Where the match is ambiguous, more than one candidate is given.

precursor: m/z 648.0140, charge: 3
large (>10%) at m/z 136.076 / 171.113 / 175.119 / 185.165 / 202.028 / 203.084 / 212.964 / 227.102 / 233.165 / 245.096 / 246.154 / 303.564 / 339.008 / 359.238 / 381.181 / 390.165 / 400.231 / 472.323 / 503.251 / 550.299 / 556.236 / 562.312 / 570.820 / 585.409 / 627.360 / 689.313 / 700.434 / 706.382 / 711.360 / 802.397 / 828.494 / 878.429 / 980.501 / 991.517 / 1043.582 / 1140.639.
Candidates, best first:
  LGEPEYIPSQQDILLAR, probability 0.99
Modified residues: none | Formula: C87H140N22O28 | Matched intensity: 67% | Protein: G protein subunit alpha 13 (GNA13, G5E6P3) | Protein positions: 184-200 | Organism: Bos taurus | Order taken from the database: L1-G2, E3-Y6, S9-Q10
Assignments:
immonium Y	136.076
b2	171.113
y1	175.119
internal EP	227.102
y2	246.154
y3	359.238
internal PEY	390.165
y4	472.323
internal PEYI	503.251
internal PSQQD	556.236
y10-17^2	562.312
y10^2	570.820
y5	585.409
y11^2	627.360
b6	689.313
y6	700.434
b7	802.397
y7	828.494
y9	1043.582
y10	1140.639

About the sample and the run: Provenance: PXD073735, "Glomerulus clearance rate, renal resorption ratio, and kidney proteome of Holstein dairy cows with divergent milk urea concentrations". This sample is of Bos taurus origin. Sample details: strain: German Holstein; material: kidney cortex and medulla; medium: total mixed ration, 15% crude protein. Proteolysis: trypsin. MS/MS acquired on Q Exactive HF.